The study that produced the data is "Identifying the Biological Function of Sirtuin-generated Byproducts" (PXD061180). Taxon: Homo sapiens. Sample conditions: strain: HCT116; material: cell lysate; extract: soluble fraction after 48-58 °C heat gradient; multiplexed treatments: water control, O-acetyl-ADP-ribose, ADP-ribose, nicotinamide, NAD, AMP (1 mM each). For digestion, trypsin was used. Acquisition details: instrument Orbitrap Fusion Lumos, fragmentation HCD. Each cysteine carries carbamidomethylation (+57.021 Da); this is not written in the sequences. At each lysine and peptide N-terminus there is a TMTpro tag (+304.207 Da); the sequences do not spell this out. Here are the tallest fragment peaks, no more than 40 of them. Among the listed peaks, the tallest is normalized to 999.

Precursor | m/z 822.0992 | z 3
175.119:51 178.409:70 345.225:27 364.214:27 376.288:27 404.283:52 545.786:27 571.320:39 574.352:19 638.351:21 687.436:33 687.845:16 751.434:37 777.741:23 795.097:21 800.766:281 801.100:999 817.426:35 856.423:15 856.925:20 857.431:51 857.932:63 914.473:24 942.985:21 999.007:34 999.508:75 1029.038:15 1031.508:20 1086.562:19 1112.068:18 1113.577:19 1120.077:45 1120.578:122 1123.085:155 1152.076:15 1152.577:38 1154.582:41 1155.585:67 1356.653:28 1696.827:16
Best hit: VSM(ox)LPSGVGPEYAERPEVAR
Est. probability: 0.90
Other contenders: n/a
Modified residues: oxidation on M3 | Theoretical neutral mass: 2463.2752 Da | Error: +0.2 ppm | Bond coverage: 8 of 19 | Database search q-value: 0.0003 | Organism: Homo sapiens
Fragment matches: 175.119 = y1, 345.225 = y3, 571.320 = y5, 364.214 = y6++, 545.786 = y9++, 857.431 = y16++, 404.283 = b1, 638.351 = b3, 751.434 = b4, 1356.653 = y12-NH3, 1696.827 = y16-NH3, 574.352 = b3-CH4SO, 687.436 = b4-CH4SO, 376.288 = a1, 800.766 = precursor-CH4SO+++, 857.932 = y16++ isotope